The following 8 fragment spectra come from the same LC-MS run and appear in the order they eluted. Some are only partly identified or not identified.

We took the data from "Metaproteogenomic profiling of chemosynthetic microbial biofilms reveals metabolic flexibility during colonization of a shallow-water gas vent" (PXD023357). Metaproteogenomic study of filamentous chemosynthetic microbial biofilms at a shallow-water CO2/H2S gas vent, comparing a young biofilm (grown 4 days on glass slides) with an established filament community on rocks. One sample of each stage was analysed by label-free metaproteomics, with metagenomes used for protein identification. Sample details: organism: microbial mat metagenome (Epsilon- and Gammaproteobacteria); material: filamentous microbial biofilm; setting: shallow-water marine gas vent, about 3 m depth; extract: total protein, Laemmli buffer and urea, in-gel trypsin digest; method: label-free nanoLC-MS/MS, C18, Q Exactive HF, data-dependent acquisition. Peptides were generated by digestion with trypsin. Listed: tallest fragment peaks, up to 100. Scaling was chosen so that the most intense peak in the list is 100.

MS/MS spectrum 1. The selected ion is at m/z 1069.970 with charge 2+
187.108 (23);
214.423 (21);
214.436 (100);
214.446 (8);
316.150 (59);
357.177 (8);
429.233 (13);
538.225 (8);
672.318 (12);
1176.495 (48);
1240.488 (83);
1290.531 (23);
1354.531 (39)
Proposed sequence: SVEIQDINPSGSMQDSM(ox)ER 80%; else SVEIQDINPSGSM(ox)QDSMER 10%
Fragment assignments for the leading candidate:
- 187.108: b2
- 316.150: b3
- 357.177: internal IQD
- 429.233: b4
- 538.225: y4
- 672.318: b6
- 1176.495: y11-CH4SO
- 1240.488: y11
- 1290.531: y12-CH4SO
- 1354.531: y12

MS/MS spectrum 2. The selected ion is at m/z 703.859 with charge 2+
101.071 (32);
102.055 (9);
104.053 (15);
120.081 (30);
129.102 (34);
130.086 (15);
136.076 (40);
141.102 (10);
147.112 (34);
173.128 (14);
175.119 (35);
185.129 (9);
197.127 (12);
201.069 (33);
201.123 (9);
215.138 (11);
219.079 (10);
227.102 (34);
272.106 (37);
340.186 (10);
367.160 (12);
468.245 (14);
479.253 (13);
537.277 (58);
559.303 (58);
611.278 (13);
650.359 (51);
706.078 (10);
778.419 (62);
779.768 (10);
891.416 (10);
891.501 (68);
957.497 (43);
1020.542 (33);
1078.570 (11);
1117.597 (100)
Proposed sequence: MSAPELQIYQAR 99%
Monoisotopic mass: 1405.7024 Da | Bonds covered: 8 of 11
Fragment assignments:
- 101.071: imm. Q
- 102.055: imm. E
- 104.053: imm. M
- 136.076: imm. Y
- 175.119: y1
- 201.069: b2-H2O
- 219.079: b2
- 227.102: internal PE
- 272.106: b3-H2O
- 340.186: internal PEL
- 468.245: internal PELQ
- 537.277: y4
- 559.303: y9 2+
- 611.278: b6-H2O
- 650.359: y5
- 778.419: y6
- 891.501: y7
- 1020.542: y8
- 1117.597: y9

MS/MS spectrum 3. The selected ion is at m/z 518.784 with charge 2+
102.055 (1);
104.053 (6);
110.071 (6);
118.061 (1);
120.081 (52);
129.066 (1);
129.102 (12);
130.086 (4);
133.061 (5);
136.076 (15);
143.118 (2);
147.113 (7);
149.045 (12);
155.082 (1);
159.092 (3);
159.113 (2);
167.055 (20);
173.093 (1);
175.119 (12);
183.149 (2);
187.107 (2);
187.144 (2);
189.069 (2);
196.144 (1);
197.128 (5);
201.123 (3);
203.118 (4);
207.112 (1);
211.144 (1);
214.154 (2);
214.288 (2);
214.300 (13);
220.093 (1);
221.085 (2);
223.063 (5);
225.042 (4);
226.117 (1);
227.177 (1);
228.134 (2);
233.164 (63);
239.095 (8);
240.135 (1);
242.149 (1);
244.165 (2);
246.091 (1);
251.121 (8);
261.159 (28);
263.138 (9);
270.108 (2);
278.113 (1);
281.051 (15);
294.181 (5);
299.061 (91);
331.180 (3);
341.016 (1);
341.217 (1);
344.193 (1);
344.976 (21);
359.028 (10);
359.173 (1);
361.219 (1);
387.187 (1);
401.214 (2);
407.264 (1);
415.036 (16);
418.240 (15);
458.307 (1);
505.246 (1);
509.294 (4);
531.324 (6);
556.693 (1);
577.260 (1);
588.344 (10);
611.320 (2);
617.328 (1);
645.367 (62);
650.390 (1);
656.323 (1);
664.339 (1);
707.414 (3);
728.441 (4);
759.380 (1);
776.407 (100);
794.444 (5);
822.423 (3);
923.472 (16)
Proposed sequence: LFMGGIGSVR 99%
Monoisotopic mass: 1035.5535 Da | Bonds covered: 8 of 9
Fragment assignments:
- 104.053: imm. M
- 120.081: imm. F
- 159.113: internal SV-CO
- 175.119: y1
- 187.107: internal SV
- 189.069: internal MG
- 228.134: internal GGI
- 233.164: a2
- 246.091: internal MGG
- 261.159: b2
- 344.193: y3-NH3
- 359.173: internal MGGI
- 361.219: y3
- 401.214: y4-NH3
- 418.240: y4
- 531.324: y5
- 588.344: y6
- 645.367: y7
- 759.380: y8-NH3
- 776.407: y8
- 923.472: y9

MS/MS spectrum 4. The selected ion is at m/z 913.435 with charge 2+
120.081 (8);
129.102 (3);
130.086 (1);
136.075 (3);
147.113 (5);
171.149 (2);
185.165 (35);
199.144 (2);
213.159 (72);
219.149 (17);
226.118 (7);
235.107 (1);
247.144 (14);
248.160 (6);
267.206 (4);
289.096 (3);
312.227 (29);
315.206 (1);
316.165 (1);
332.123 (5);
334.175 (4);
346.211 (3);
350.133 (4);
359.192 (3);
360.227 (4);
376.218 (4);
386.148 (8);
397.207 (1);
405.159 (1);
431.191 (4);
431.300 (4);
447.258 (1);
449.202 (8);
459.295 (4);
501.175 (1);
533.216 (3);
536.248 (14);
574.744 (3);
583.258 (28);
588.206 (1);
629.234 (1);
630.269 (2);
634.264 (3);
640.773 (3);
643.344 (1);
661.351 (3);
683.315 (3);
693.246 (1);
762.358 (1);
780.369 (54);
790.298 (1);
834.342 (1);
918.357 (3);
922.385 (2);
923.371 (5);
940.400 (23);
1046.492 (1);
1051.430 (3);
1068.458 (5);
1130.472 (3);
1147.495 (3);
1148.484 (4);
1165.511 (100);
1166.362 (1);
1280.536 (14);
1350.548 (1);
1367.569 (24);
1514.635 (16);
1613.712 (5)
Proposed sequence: LVVFSDPQC(cam)PFC(cam)QTK 99%
Monoisotopic mass: 1824.8539 Da | Bonds covered: 13 of 14
Fragment assignments:
- 120.081: imm. F
- 129.102: y1-H2O
- 130.086: y1-NH3
- 147.113: y1
- 171.149: internal VV-CO
- 185.165: a2
- 199.144: internal VV
- 213.159: b2
- 219.149: internal VF-CO
- 226.118: internal PQ
- 235.107: internal FS
- 247.144: internal VF
- 248.160: y2
- 289.096: internal QC(cam)
- 312.227: b3
- 316.165: internal VFS-H2O
- 332.123: internal FSD-H2O
- 334.175: internal VFS
- 346.211: internal VVF
- 350.133: internal FSD
- 359.192: y3-NH3
- 376.218: y3
- 386.148: internal PQC(cam)
- 405.159: internal C(cam)PF
- 431.300: a4
- 449.202: internal VFSD
- 459.295: b4
- 501.175: internal DPQC(cam)
- 533.216: internal QC(cam)PF
- 536.248: y4
- 574.744: y9-NH3 2+
- 583.258: y9 2+
- 630.269: internal PQC(cam)PF
- 634.264: internal PFC(cam)QT
- 640.773: y10 2+
- 643.344: b6-H2O
- 661.351: b6
- 683.315: y5
- 762.358: y6-H2O
- 780.369: y6
- 790.298: internal PQC(cam)PFC(cam)
- 922.385: y7-H2O
- 923.371: y7-NH3
- 940.400: y7
- 1046.492: b9
- 1051.430: y8-NH3
- 1068.458: y8
- 1147.495: y9-H2O
- 1148.484: y9-NH3
- 1165.511: y9
- 1280.536: y10
- 1350.548: y11-NH3
- 1367.569: y11
- 1514.635: y12
- 1613.712: y13

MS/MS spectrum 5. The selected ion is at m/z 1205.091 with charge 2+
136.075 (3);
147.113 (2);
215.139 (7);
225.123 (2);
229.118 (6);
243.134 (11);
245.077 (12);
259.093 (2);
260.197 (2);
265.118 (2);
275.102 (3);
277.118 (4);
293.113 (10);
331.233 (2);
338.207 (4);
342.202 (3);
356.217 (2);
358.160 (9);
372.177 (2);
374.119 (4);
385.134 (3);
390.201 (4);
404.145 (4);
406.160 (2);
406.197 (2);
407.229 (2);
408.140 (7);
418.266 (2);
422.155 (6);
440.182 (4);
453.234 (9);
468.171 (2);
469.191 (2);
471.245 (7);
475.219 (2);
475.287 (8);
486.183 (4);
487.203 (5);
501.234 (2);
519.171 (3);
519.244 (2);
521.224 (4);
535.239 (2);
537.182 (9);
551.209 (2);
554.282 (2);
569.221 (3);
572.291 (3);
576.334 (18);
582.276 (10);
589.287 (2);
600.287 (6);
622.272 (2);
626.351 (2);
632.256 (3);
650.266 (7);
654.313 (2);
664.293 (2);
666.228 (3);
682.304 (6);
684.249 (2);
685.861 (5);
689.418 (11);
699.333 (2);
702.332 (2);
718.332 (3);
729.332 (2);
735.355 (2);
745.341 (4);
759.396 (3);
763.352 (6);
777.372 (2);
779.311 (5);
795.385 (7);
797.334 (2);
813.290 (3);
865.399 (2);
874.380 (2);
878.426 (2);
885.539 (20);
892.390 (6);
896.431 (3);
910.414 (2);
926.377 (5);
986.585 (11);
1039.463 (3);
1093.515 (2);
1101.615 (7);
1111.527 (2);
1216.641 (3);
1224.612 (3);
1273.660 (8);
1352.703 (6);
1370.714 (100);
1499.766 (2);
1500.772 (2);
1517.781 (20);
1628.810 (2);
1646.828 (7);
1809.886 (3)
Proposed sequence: ELLDEYEFPGDDTPIVTGSALK 85%; else ELLDEYEFPGDDTPVITGSALK 15%
Monoisotopic mass: 2408.1635 Da | Bonds covered: 18 of 21
Fragment assignments for the leading candidate:
- 136.075: imm. Y
- 147.113: y1
- 215.139: a2
- 225.123: b2-H2O
- 229.118: internal LD
- 243.134: b2
- 245.077: internal DE
- 260.197: y2
- 265.118: internal EY-CO
- 275.102: internal EY-H2O
- 277.118: internal EF
- 293.113: internal EY
- 331.233: y3
- 338.207: b3-H2O
- 342.202: internal LLD
- 356.217: b3
- 358.160: internal LDE
- 385.134: internal PGDD
- 404.145: internal EYE-H2O
- 408.140: internal DEY
- 418.266: y4
- 422.155: internal EYE
- 440.182: internal YEF
- 453.234: b4-H2O
- 471.245: b4
- 475.287: y5
- 486.183: internal PGDDT
- 521.224: internal LDEY
- 537.182: internal DEYE
- 569.221: internal EYEF
- 572.291: a5
- 576.334: y6
- 582.276: b5-H2O
- 600.287: b5
- 685.861: y14 2+
- 735.355: a6
- 745.341: b6-H2O
- 759.396: y15 2+
- 763.352: b6
- 874.380: b7-H2O
- 885.539: y9
- 892.390: b7
- 986.585: y10
- 1039.463: b8
- 1101.615: y11
- 1216.641: y12
- 1273.660: y13
- 1352.703: y14-H2O
- 1370.714: y14
- 1499.766: y15-H2O
- 1500.772: y15-H2O M+1
- 1517.781: y15
- 1628.810: y16-H2O
- 1646.828: y16
- 1809.886: y17

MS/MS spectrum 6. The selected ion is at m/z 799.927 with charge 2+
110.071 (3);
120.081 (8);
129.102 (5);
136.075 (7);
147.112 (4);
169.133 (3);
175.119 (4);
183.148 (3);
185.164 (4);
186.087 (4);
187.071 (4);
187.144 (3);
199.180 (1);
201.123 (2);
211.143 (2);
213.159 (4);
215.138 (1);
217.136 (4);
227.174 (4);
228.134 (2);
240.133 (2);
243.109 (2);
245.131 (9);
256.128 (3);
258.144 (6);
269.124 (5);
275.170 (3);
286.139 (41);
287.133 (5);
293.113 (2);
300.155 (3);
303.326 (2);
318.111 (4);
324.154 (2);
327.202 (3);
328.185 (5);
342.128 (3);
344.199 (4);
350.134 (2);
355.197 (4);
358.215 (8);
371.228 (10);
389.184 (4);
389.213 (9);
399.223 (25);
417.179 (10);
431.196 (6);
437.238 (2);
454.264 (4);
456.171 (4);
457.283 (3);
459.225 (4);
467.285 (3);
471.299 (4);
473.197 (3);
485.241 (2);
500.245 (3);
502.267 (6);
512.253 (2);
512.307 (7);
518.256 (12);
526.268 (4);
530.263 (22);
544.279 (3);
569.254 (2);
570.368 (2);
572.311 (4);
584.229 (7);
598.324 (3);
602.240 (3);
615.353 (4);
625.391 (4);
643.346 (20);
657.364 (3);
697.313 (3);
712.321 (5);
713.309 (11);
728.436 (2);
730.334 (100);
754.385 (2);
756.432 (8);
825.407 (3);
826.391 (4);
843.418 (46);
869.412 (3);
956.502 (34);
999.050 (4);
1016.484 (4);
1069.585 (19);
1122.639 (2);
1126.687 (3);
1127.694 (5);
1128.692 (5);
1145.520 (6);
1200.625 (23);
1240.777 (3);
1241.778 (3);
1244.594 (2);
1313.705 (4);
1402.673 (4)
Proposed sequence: ADVIMILLPDENQK 99%
Monoisotopic mass: 1597.8385 Da | Bonds covered: 11 of 13
Fragment assignments:
- 129.102: y1-H2O
- 147.112: y1
- 183.148: internal LP-CO
- 185.164: internal VI-CO
- 187.071: b2
- 199.180: internal IL-CO
- 211.143: internal LP
- 213.159: internal VI
- 217.136: internal IM-CO
- 227.174: internal IL
- 243.109: internal NQ
- 245.131: internal IM
- 258.144: a3
- 275.170: y2
- 286.139: b3
- 328.185: internal DVI
- 342.128: internal PDE
- 344.199: internal VIM
- 358.215: internal IMI
- 371.228: a4
- 389.213: y3
- 399.223: b4
- 456.171: internal PDEN
- 457.283: internal VIMI
- 459.225: internal DVIM
- 471.299: internal IMIL
- 500.245: y4-H2O
- 502.267: a5
- 512.253: b5-H2O
- 518.256: y4
- 530.263: b5
- 584.229: internal PDENQ
- 615.353: a6
- 643.346: b6
- 657.364: y11 2+
- 712.321: y6-H2O
- 713.309: y6-NH3
- 728.436: a7
- 730.334: y6
- 756.432: b7
- 825.407: y7-H2O
- 826.391: y7-NH3
- 843.418: y7
- 956.502: y8
- 1069.585: y9
- 1200.625: y10
- 1313.705: y11

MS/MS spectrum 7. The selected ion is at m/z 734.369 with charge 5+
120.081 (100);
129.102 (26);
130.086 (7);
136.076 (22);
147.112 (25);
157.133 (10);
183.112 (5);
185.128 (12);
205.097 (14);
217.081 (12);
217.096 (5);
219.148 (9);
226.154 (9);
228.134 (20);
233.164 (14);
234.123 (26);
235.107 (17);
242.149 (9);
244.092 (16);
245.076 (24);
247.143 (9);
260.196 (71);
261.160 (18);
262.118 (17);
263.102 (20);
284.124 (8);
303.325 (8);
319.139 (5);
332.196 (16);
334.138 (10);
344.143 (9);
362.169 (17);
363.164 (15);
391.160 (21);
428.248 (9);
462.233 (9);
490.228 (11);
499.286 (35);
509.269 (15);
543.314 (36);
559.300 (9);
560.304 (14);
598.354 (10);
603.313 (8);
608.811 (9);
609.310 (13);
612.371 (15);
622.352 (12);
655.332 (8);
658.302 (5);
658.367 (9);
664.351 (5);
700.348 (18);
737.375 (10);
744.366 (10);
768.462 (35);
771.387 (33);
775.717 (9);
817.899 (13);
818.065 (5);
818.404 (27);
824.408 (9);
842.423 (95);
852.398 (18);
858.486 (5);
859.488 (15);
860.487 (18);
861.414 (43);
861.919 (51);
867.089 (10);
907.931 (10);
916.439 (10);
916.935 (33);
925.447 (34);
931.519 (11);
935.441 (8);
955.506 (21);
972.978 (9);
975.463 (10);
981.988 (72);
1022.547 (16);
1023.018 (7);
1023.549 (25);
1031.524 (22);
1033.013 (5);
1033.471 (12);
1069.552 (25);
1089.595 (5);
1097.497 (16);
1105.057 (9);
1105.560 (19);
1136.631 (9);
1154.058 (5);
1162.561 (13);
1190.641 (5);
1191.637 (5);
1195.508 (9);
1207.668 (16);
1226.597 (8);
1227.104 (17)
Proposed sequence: DEVKDLAALNFGADFVLQSFC(cam)HTSAYPKPADIK 99%
Monoisotopic mass: 3666.8028 Da | Bonds covered: 24 of 32
Fragment assignments:
- 120.081: imm. F
- 129.102: y1-H2O
- 130.086: y1-NH3
- 136.076: imm. Y
- 147.112: y1
- 157.133: internal LA-CO
- 185.128: internal LA
- 205.097: internal FG
- 217.081: a2
- 217.096: internal SF-H2O
- 219.148: internal FV-CO
- 226.154: internal PK
- 228.134: internal LN
- 234.123: internal NF-CO
- 235.107: internal SF
- 242.149: internal LQ
- 244.092: internal GAD
- 245.076: b2
- 247.143: internal FV
- 260.196: y2
- 262.118: internal NF
- 263.102: internal DF
- 284.124: internal PAD
- 319.139: internal NFG
- 334.138: internal ADF
- 344.143: b3
- 362.169: internal DFV
- 363.164: internal QSF
- 391.160: internal FGAD
- 428.248: y4-H2O
- 509.269: internal PKPAD
- 543.314: y5
- 608.811: b11 2+
- 609.310: b11 2+ M+1
- 622.352: internal PKPADI
- 664.351: y12 2+
- 700.348: b6
- 744.366: y13 2+
- 768.462: y7
- 771.387: b7
- 817.899: y14 2+
- 818.065: y22 3+
- 824.408: b8-H2O
- 842.423: b8
- 861.414: y15 2+
- 861.919: y15 2+ M+1
- 867.089: y23 3+
- 916.439: y16-H2O 2+
- 916.935: y16-NH3 2+
- 925.447: y16 2+
- 931.519: y8
- 955.506: b9
- 972.978: y17-H2O 2+
- 981.988: y17 2+
- 1023.018: y18-NH3 2+
- 1031.524: y18 2+
- 1069.552: b10
- 1089.595: y10
- 1105.057: y19 2+
- 1105.560: y19 2+ M+1
- 1154.058: y20-NH3 2+
- 1162.561: y20 2+
- 1190.641: y11
- 1191.637: y11 M+1
- 1226.597: y22 2+
- 1227.104: y22 2+ M+1

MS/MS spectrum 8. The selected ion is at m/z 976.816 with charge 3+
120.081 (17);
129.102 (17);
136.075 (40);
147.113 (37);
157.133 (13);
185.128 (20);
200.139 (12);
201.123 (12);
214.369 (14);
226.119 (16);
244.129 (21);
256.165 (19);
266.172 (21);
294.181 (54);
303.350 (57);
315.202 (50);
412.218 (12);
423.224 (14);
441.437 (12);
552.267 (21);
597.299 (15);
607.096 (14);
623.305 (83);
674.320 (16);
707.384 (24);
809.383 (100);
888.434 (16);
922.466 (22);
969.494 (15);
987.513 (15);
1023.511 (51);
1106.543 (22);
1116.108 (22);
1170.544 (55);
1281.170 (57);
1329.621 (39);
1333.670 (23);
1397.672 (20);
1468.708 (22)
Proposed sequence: VSGVSGNLSSVGSDTLANLM(ox)TLWAEEFK 99%
Monoisotopic mass: 2927.4223 Da | Bonds covered: 14 of 27
Fragment assignments:
- 120.081: imm. F
- 129.102: y1-H2O
- 147.113: y1
- 157.133: internal LA-CO
- 185.128: internal LA
- 201.123: internal LS
- 226.119: b3-H2O
- 244.129: b3
- 294.181: y2
- 412.218: b5-H2O
- 423.224: y3
- 552.267: y4
- 623.305: y5
- 809.383: y6
- 888.434: b10
- 922.466: y7
- 969.494: b11-H2O
- 987.513: b11
- 1023.511: y8
- 1170.544: y9
- 1329.621: b15-H2O
- 1333.670: y11-CH4SO
- 1397.672: y11
- 1468.708: y12